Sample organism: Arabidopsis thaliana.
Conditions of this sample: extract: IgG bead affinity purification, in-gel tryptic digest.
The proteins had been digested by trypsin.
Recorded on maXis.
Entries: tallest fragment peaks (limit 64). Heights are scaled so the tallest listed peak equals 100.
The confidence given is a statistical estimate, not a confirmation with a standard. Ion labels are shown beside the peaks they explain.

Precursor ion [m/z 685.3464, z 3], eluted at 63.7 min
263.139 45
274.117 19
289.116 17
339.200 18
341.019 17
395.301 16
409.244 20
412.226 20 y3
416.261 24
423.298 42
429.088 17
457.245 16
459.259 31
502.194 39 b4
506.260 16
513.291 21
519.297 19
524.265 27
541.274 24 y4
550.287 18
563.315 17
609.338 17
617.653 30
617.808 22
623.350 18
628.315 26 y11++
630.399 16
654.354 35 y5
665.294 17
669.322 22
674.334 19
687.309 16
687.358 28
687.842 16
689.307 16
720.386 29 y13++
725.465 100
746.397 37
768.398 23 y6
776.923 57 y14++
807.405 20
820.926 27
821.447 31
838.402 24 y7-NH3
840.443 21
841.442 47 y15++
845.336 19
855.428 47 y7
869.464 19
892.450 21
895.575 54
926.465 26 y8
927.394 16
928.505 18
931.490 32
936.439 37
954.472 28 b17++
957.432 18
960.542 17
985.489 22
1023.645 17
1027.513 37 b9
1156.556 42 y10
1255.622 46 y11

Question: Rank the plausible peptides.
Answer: ADWELALVETASNLEHQK 99%

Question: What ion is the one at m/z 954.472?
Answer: The peak at m/z 954.472 is b17++: the first 17 residues (ADWELALVETASNLEHQ), charge 2+.